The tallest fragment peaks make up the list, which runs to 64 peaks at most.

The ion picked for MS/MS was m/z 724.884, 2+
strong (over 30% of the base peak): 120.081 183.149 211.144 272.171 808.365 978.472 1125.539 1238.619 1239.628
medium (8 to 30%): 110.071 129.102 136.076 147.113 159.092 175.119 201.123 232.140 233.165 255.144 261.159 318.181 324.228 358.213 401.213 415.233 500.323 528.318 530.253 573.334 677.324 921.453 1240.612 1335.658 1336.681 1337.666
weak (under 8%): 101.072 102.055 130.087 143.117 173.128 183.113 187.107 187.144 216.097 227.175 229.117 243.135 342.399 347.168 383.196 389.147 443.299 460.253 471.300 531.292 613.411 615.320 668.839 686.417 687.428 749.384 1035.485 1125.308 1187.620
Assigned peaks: 175.119 -> y1+; 272.171 -> y2+; 401.213 -> y3+; 530.253 -> y4+; 677.324 -> y5+; 808.365 -> y6+; 921.453 -> y7+; 978.472 -> y8+; 1125.539 -> y9+; 1238.619 -> y10+; 211.144 -> b2+; 324.228 -> b3+; 471.300 -> b4+; 528.318 -> b5+; 255.144 -> y2-NH3+; 183.149 -> a2+; 443.299 -> a4+; 500.323 -> a5+; 233.165 -> LF-CO internal; 261.159 -> LF internal; 318.181 -> LFG internal; 358.213 -> PLF internal; 415.233 -> PLFG internal; 102.055 -> immonium E; 120.081 -> immonium F; 1239.628 -> y10+ 13C
Best match: LPLFGLMFEEPR, 0.99
PTMs: none | Formula: C69H105N15O17S | Cleavages seen: 10 of 11 | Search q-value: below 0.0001 | Precursor neutral mass: 1447.753 Da | Order taken from the database: L1-P2

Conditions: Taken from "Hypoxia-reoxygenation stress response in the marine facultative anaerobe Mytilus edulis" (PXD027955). organism=Mytilus edulis. Sample details: material: digestive gland mitochondria; extract: phosphoprotein enrichment; treatment: hypoxia-reoxygenation (10 min anoxia, 15 min reoxygenation). Proteolysis was carried out with trypsin. MS/MS acquired on Q Exactive.